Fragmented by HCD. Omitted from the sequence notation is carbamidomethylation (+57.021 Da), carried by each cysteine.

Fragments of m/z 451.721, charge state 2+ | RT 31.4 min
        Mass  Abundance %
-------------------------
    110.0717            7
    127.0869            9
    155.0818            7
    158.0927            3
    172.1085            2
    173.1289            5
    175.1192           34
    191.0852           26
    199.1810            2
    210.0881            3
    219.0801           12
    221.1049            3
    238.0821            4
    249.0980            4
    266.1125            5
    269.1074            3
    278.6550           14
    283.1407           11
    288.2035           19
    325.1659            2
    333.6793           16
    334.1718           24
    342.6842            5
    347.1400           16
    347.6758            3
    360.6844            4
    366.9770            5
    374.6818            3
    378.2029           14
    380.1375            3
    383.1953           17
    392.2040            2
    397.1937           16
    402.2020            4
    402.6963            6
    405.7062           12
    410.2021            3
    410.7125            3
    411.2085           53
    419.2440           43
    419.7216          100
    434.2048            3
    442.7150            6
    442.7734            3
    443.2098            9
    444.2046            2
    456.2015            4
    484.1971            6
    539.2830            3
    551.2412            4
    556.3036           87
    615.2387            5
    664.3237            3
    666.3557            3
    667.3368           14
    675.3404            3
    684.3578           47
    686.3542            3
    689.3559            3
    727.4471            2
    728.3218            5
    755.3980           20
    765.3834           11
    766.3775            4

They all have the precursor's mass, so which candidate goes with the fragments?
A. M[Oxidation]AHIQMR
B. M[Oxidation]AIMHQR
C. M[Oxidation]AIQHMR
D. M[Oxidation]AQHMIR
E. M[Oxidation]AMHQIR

Choice D (M[Oxidation]AQHMIR). Matched b and y ions by option: 7 for A, 7 for B, 8 for C, 14 for D and 9 for E.

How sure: 99%
Matched peaks:
419.72  precursor-CH4SO 2+
556.30  y4
684.36  y5
419.24  y3
175.12  y1
191.09  a2
334.17  y5-NH3 2+
755.40  y6
288.20  y2
347.14  b3
667.34  y5-NH3
378.20  y6 2+
278.66  y4 2+
219.08  b2
283.14  b3-CH4SO
443.21  precursor-NH3 2+
155.08  b2-CH4SO
110.07  imm H
484.20  b4
442.72  precursor-H2O 2+
728.32  b6
615.24  b5
342.68  y5 2+
456.20  a4
551.24  b5-CH4SO
158.09  y1-NH3
269.11  int. HM
664.32  b6-CH4SO